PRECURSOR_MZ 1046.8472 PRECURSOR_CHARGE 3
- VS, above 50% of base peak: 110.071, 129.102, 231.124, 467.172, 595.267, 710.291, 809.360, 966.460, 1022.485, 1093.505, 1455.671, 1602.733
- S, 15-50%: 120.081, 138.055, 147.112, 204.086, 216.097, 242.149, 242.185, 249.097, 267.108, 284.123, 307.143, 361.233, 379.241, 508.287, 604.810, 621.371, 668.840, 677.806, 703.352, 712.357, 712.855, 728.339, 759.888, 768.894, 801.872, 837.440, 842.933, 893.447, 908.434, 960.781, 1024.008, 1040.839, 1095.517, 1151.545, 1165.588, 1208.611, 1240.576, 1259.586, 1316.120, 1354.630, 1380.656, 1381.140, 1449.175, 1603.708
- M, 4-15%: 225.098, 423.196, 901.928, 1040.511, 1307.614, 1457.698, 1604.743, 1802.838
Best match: LKHELTDEELQSLFTNFANVVDKC[+57.0215]C[+57.0215]K (0.99)
Mods: carbamidomethylation on C24 and carbamidomethylation on C25
Formula: C136H216N36O45S2
Theoretical neutral mass: 3137.5162 Da
Matched intensity: 80%
Backbone bonds with an ion: 22 of 25
Protein match: Afamin (AFM, P43652)
Taxon: Homo sapiens
Observed mass: 3137.520 Da
Peak identities: H immonium (110.071) | F immonium (120.081) | y1-H2O (129.102) | y1 (147.112) | QS internal (216.097) | LQ internal (242.149) | b2 (242.185) | HE-H2O internal (249.097) | HE internal (267.108) | y2 (307.143) | b3-H2O (361.233) | b3 (379.241) | y3 (467.172) | b4 (508.287) | y4 (595.267) | b10^2 (604.810) | b5 (621.371) | b11^2 (668.840) | y11^2 (677.806) | b12-H2O^2 (703.352) | y5 (710.291) | b12^2 (712.357) | b12^2+i (712.855) | y12^2 (728.339) | b13-H2O^2 (759.888) | b13^2 (768.894) | y13^2 (801.872) | y6 (809.360) | b7 (837.440) | y15^2 (901.928) | y7 (908.434) | y8 (1022.485) | precursor-H2O^3 (1040.839) | y9 (1093.505) | b9 (1095.517) | y19^2 (1151.545) | b20^2 (1165.588) | b10 (1208.611) | y10 (1240.576) | y21^2 (1259.586) | y22-NH3^2 (1307.614) | y22^2 (1316.120) | y11 (1354.630) | y23^2 (1380.656) | y24^2 (1449.175) | y12 (1455.671) | y13 (1602.733) | y15 (1802.838)

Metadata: The sample originates from Homo sapiens. Sample details: material: urine; clinical group: healthy; extract: protein fraction (ultrafiltration retentate, digested); fraction: fraction 7-9; method: LC-MS/MS, Q Exactive. Spectra were acquired by HCD fragmentation.